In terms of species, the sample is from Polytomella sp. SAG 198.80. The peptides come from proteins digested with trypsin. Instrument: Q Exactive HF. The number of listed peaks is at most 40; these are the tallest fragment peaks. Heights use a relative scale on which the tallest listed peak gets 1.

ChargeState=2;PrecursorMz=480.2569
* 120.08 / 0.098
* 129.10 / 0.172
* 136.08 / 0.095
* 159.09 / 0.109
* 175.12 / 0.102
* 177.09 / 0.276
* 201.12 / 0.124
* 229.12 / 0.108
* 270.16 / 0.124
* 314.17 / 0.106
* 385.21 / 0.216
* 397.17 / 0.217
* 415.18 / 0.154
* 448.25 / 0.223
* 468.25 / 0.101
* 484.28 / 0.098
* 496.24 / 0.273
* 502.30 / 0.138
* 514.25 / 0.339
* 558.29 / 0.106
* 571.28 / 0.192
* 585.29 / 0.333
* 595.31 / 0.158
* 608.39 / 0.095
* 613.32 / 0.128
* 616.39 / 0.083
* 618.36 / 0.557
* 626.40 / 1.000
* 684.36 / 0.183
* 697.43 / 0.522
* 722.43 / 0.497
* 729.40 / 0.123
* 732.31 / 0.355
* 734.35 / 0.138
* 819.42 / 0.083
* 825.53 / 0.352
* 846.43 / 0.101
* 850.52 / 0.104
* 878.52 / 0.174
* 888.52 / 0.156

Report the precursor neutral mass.
958.499 Da, calculated as (m/z − 1.00728) × 2.

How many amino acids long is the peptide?
It has 10 residues.

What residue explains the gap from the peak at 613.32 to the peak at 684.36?
The step is 71.04; alanine (A) has residue mass 71.04 and matches it.

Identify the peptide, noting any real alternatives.
#1 EAVDVVAVSA (confident)

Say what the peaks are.
| m/z | ion |
|---|---|
| 177.09 | y2 |
| 314.17 | internal VDV |
| 385.21 | internal AVDV |
| 397.17 | b4-H2O |
| 415.18 | b4 |
| 496.24 | b5-H2O |
| 514.25 | b5 |
| 595.31 | b6-H2O |
| 613.32 | b6 |
| 684.36 | b7 |

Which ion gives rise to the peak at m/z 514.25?
m/z 514.25 corresponds to b5, i.e. the first 5 residues (EAVDV), charge 1+.